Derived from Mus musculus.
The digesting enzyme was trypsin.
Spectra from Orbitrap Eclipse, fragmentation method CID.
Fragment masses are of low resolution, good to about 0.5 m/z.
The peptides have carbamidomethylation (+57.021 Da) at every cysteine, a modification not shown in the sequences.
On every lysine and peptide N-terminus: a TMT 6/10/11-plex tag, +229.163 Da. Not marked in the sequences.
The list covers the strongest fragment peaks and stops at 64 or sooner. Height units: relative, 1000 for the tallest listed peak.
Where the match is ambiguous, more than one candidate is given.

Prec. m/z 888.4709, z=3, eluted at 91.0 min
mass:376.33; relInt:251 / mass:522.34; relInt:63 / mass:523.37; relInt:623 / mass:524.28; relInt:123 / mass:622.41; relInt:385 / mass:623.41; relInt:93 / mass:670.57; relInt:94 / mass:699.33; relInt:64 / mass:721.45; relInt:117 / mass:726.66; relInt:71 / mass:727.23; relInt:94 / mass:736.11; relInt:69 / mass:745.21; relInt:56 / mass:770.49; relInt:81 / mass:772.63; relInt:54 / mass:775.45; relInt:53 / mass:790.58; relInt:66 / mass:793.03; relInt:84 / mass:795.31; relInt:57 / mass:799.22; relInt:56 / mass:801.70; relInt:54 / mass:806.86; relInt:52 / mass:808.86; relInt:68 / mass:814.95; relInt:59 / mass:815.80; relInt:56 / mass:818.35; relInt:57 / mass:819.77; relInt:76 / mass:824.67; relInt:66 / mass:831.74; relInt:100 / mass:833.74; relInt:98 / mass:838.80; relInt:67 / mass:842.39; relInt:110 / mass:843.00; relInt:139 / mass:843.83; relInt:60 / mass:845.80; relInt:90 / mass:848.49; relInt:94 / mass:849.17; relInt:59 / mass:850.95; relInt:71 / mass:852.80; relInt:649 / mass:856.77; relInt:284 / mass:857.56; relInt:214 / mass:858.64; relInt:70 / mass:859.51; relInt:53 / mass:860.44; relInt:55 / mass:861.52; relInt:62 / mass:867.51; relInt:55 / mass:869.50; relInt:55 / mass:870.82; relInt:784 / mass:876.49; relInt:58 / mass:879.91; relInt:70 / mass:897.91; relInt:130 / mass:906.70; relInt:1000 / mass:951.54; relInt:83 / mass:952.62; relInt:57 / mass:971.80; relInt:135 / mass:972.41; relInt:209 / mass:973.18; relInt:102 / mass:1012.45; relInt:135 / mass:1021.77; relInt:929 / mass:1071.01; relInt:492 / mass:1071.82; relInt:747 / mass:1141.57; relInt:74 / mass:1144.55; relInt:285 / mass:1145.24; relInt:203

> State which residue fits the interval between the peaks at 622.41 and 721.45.
Gap 99.04: valine (V), residue mass 99.07.

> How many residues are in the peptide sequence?
19 residues.

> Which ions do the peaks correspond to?
376.33 y_1 +K, 523.37 y_2 +F, 622.41 y_3 +V, 721.45 y_4 +V, 951.54 y_6 +VM, 699.33 b_4, 770.49 b_5 +A, 1012.45 b_7 +EL, 1141.57 b_8 +E, 793.03 b_12 2+, 906.70 b_14 2+ +QV, 972.41 b_15 2+ +M, 1021.77 b_16 2+ +V, 1071.01 b_17 2+ +V, 1144.55 b_18 2+ +F, 670.57 b_10-H2O 2+, 524.28 y_2 isotope, 623.41 y_3 isotope, 952.62 y_6 isotope

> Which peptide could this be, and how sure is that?
  NPEEAELEDTLNQVMVVFK	confident, 99%